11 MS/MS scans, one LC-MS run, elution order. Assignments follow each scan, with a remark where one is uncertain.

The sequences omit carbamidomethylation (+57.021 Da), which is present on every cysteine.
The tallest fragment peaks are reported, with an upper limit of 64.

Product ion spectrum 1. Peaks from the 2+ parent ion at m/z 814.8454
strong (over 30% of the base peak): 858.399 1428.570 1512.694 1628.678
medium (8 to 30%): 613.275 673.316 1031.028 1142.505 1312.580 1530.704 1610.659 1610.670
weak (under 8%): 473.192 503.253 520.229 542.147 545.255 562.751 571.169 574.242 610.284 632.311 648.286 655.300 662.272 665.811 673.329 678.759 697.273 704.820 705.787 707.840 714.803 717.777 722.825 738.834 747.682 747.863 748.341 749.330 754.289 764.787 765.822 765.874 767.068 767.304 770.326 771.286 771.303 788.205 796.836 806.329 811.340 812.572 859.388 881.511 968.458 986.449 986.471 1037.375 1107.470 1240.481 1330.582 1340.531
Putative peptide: TVSTSS[Phospho]QPEENVDR (60%) / TVSTS[Phospho]SQPEENVDR (30%)
These differ only in where the modification sits.
Peak annotations, assuming the first: 503.253 (y4), 632.311 (y5), 858.399 (y7), 986.449 (y8), 1428.570 (y12), 771.286 (b7), 1240.481 (b11), 968.458 (y8-H2O), 662.272 (y11-H2O²⁺), 1330.582 (y12-H3PO4), 705.787 (y12-H2O²⁺), 545.255 (b6-H3PO4), 673.316 (b7-H3PO4), 1142.505 (b11-H3PO4), 806.329 (parent-NH3²⁺), 1628.678 (parent)

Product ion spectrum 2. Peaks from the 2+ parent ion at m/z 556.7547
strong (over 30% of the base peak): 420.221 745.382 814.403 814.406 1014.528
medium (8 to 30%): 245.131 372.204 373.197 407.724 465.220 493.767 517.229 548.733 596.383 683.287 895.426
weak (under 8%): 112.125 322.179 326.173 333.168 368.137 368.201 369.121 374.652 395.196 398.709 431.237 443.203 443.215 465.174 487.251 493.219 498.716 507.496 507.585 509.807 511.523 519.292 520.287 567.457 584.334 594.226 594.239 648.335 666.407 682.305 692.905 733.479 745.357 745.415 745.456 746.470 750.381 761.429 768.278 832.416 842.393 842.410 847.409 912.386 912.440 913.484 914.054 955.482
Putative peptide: SIS[Phospho]PEVSASR (75%) / S[Phospho]ISPEVSASR (20%)
These differ only in where the modification sits.
Peak annotations, assuming the first: 420.221 (y4), 519.292 (y5), 648.335 (y6), 745.382 (y7), 373.197 (y7²⁺), 912.386 (y8), 465.174 (b4), 594.226 (b5), 814.406 (y8-H3PO4), 326.173 (int. PEV)

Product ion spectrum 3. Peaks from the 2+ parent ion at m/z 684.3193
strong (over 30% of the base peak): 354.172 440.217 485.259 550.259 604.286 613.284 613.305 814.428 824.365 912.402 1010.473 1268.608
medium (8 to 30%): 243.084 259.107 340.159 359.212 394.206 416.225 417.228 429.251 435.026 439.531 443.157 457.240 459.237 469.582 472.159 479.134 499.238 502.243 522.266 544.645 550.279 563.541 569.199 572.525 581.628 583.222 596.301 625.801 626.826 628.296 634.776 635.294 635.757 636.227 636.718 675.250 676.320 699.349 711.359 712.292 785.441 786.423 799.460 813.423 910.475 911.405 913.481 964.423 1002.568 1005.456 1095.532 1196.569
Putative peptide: NGSVVSLQS[Phospho]PGSR (99%)
Peak annotations: 416.225 (y4), 583.222 (y5), 824.365 (y7), 911.405 (y8), 1010.473 (y9), 1196.569 (y11), 259.107 (b3), 457.240 (b5), 613.305 (y6-H3PO4), 813.423 (y8-H3PO4), 340.159 (b4-H2O), 440.217 (b5-NH3), 1095.532 (b12-H3PO4)

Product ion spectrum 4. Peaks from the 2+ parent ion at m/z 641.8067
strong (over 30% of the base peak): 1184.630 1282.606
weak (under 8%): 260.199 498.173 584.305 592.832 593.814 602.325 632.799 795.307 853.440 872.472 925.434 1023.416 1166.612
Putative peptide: RS[Phospho]SSPAELDLK (40%) / RSS[Phospho]SPAELDLK (40%) / RSSS[Phospho]PAELDLK (10%)
These differ only in where the modification sits.
Peak annotations, assuming the first: 260.199 (y2), 872.472 (y8), 498.173 (b4), 795.307 (b7), 1023.416 (b9), 925.434 (b9-H3PO4), 632.799 (parent-H2O²⁺), 1282.606 (parent)

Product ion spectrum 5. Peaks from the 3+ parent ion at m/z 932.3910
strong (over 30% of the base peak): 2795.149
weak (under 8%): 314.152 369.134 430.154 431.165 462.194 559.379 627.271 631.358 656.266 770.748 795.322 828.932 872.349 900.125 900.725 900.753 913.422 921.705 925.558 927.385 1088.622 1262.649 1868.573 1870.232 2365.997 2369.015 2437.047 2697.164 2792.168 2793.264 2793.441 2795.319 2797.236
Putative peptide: GEGDAPFS[Phospho]EPGTTSTQRPSS[Phospho]PETATK (30%)
Peak annotations: 913.422 (y17²⁺), 2365.997 (y21), 2437.047 (y22), 430.154 (b5), 795.322 (y7-H2O), 656.266 (b7-H2O), 872.349 (b9-H3PO4), 2795.149 (parent)

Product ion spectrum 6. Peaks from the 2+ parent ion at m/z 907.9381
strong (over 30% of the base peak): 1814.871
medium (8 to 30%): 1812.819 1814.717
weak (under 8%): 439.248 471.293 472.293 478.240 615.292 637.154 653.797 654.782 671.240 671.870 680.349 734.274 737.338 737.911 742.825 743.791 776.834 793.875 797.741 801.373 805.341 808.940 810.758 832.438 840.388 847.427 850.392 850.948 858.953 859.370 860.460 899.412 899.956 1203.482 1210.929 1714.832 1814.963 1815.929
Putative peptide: DILPAAEHQTTS[Phospho]PVQK (55%) / DILPAAEHQT[Phospho]TSPVQK (20%) / DILPAAEHQTT[Phospho]SPVQK (10%)
These differ only in where the modification sits.
Peak annotations, assuming the first: 471.293 (y4), 840.388 (y7), 737.338 (y13²⁺), 793.875 (y14²⁺), 439.248 (b4), 847.427 (b8), 858.953 (parent-H3PO4²⁺), 899.412 (parent-NH3²⁺), 1814.871 (parent)

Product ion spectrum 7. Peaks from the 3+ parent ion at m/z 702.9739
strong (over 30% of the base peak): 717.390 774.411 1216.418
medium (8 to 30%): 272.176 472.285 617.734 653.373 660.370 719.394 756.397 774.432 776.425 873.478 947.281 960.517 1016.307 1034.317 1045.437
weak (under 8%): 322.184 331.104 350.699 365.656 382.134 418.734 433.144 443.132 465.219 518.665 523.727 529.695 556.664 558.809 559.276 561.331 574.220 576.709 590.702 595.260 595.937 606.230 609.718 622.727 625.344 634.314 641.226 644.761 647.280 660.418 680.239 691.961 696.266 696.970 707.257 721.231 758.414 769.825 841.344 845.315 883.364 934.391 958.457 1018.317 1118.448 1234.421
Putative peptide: TSS[Phospho]TCSNESLSVGGTSVTPR (25%) / TS[Phospho]STCSNESLSVGGTSVTPR (25%) / TSSTCS[Phospho]NESLSVGGTSVTPR (20%) / TSST[Phospho]CSNESLSVGGTSVTPR (15%)
These differ only in where the modification sits.
Peak annotations, assuming the first: 272.176 (y2), 472.285 (y4), 660.370 (y6), 717.390 (y7), 774.411 (y8), 873.478 (y9), 960.517 (y10), 947.281 (b8), 1034.317 (b9), 1234.421 (b11), 756.397 (y8-H2O), 606.230 (b6-H3PO4), 1016.307 (b9-H2O), 1216.418 (b11-H2O), 696.970 (parent-H2O³⁺)

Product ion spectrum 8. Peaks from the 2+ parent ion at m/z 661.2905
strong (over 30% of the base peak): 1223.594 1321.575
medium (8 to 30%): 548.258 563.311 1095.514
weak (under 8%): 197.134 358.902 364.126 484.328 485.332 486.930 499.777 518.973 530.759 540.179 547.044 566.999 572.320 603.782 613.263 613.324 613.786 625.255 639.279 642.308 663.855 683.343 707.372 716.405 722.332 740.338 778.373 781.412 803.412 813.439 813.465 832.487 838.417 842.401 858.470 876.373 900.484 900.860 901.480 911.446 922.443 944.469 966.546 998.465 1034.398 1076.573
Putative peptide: S[Phospho]RSPYS[Phospho]PVLR (80%) / SRS[Phospho]PYS[Phospho]PVLR (5%)
These differ only in where the modification sits.
Peak annotations, assuming the first: 484.328 (y4), 911.446 (y7), 998.465 (y8), 716.405 (y6-H3PO4), 813.465 (y7-H3PO4), 900.484 (y8-H3PO4), 1321.575 (parent)

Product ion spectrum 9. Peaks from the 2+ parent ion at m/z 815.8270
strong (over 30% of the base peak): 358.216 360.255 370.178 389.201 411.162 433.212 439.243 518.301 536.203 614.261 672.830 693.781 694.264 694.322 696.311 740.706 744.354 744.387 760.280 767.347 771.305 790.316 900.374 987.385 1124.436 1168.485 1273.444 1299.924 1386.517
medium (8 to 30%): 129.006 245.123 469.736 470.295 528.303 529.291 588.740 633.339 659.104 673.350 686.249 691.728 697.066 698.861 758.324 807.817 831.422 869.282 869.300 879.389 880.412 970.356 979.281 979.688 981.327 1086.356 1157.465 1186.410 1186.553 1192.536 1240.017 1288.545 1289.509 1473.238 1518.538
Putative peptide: LMLSTSEYS[Phospho]QS[Phospho]PK (50%) / LMLSTSEY[Phospho]SQS[Phospho]PK (50%)
These differ only in where the modification sits.
Peak annotations, assuming the first: 411.162 (y3), 869.282 (y6), 1186.410 (y9), 1273.444 (y10), 1386.517 (y11), 358.216 (b3), 633.339 (b6), 771.305 (y6-H3PO4), 987.385 (y8-H3PO4), 1288.545 (y11-H3PO4), 744.354 (b7-H2O), 1289.509 (b11-H3PO4), 389.201 (int. LSTS), 433.212 (int. MLST)

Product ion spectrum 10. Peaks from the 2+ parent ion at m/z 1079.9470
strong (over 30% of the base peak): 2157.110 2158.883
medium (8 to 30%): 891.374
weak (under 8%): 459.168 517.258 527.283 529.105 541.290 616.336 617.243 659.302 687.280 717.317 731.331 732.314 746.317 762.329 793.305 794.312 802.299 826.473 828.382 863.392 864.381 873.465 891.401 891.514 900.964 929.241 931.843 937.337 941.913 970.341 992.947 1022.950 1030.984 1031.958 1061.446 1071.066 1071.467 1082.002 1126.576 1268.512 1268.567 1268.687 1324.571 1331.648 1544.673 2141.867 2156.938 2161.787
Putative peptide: VEEEEAGFPSSPDLGSEGS[Phospho]R (25%) / VEEEEAGFPSSPDLGS[Phospho]EGSR (20%) / VEEEEAGFPSS[Phospho]PDLGSEGSR (10%)
These differ only in where the modification sits.
Peak annotations, assuming the first: 1268.512 (y12), 687.280 (b6), 891.374 (b8), 1544.673 (b15), 659.302 (y13-H3PO4²⁺), 2158.883 (parent)

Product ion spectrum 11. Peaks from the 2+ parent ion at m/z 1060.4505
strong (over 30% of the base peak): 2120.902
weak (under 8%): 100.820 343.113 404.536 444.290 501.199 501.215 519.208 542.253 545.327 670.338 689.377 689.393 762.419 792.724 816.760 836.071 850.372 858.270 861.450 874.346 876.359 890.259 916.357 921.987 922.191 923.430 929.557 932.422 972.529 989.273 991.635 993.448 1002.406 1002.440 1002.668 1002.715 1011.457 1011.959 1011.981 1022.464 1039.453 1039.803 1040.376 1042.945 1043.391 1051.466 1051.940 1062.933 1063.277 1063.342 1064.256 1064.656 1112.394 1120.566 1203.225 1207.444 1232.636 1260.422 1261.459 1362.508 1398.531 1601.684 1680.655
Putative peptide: EELM[Oxidation]SS[Phospho]DLEETAGSTSIPK (45%) / EELM[Oxidation]S[Phospho]SDLEETAGSTSIPK (40%)
These differ only in where the modification sits.
Peak annotations, assuming the first: 545.327 (y5), 689.377 (y7), 861.450 (y9), 1232.636 (y12), 1601.684 (y15), 519.208 (b4), 501.199 (b4-H2O), 1112.394 (b9-H2O), 1011.457 (parent-H3PO4²⁺), 1051.940 (parent-NH3²⁺), 1011.959 (parent-H3PO4²⁺ iso1)

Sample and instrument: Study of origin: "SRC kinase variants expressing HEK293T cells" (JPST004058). Source organism: Homo sapiens. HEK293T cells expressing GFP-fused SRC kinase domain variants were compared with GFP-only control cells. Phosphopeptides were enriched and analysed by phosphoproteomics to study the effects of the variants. Conditions of this sample: strain: HEK293T; material: cell lysate; extract: TiO2 phosphopeptide enrichment. Proteolysis: trypsin.